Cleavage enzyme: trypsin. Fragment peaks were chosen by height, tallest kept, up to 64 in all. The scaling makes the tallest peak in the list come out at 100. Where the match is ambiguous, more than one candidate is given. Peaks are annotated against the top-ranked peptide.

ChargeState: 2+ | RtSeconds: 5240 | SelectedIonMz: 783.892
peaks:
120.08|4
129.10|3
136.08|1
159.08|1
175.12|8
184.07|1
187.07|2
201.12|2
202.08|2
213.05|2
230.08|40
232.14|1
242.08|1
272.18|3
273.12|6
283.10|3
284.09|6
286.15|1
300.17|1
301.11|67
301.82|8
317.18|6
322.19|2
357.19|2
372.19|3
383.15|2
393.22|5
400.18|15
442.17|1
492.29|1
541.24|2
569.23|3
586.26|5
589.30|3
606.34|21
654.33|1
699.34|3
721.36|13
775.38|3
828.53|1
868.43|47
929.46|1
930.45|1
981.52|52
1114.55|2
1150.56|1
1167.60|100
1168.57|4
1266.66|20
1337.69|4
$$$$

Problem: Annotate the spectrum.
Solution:
y1 175.12
y2 322.19
y3 393.22
y4 492.29
y5 606.34
y6 721.36
y7 868.43
y8 981.52
y9 1167.60
y10 1266.66
b2 230.08
b3 301.11
b4 400.18
b5 586.26
b6 699.34
y9-NH3 1150.56
b2-NH3 213.05
b3-H2O 283.10
b3-NH3 284.09
b4-NH3 383.15
b5-NH3 569.23
a2 202.08
a3 273.12
a4 372.19
parent-NH3++ 775.38
int(DA-CO) 159.08
int(DA) 187.07
int(WL-CO) 272.18
int(WL) 300.17
int(AVW) 357.19
imm(F) 120.08

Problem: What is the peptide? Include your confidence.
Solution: {"NDAVWLFDNVAFR": "firm, 99%"}

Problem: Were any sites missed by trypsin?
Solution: None present.